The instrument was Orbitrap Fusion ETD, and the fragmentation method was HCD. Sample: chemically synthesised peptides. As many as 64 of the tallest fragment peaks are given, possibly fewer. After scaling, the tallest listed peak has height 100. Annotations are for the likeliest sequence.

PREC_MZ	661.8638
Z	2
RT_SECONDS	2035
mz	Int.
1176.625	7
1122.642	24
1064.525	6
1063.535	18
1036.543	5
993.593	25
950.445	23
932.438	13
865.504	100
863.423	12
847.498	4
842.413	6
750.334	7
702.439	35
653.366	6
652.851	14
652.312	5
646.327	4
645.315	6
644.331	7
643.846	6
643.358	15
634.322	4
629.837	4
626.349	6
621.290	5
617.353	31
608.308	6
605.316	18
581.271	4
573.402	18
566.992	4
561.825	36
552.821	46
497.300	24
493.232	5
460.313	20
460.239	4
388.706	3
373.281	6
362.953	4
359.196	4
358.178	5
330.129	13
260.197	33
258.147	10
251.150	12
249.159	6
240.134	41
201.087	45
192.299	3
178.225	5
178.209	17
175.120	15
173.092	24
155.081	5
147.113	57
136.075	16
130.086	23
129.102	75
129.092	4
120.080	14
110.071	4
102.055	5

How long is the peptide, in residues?
A total of 11 residues.

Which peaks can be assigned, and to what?
147.113 [y1], 260.197 [y2], 373.281 [y3], 460.313 [y4], 573.402 [y5], 702.439 [y6], 865.504 [y7], 993.593 [y8], 497.300 [y8 2+], 1122.642 [y9], 561.825 [y9 2+], 626.349 [y10 2+], 201.087 [b2], 330.129 [b3], 621.290 [b5], 750.334 [b6], 863.423 [b7], 950.445 [b8], 1063.535 [b9], 1176.625 [b10], 129.102 [y1-H2O], 130.086 [y1-NH3], 847.498 [y7-H2O], 552.821 [y9-H2O 2+], 932.438 [b8-H2O], 173.092 [a2], 652.851 [precursor-H2O 2+], 240.134 [internal EK-H2O], 258.147 [internal EK], 493.232 [internal YEIS], 102.055 [Imm-E], 136.075 [Imm-Y], 1064.525 [b9 13C]

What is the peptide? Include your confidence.
AEEKYEISLLK
P(correct): 0.99

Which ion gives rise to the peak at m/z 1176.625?
mz=1176.625; ion=b10; description=the first 10 residues (AEEKYEISLL), charge 1+

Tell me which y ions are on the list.
y1, y2, y3, y4, y5, y6, y7, y8, y9 and y10.

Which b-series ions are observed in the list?
b2, b3, b5, b6, b7, b8, b9 and b10.

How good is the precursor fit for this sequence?
The mass error is +0.1 ppm, as the calculated m/z is 661.8637.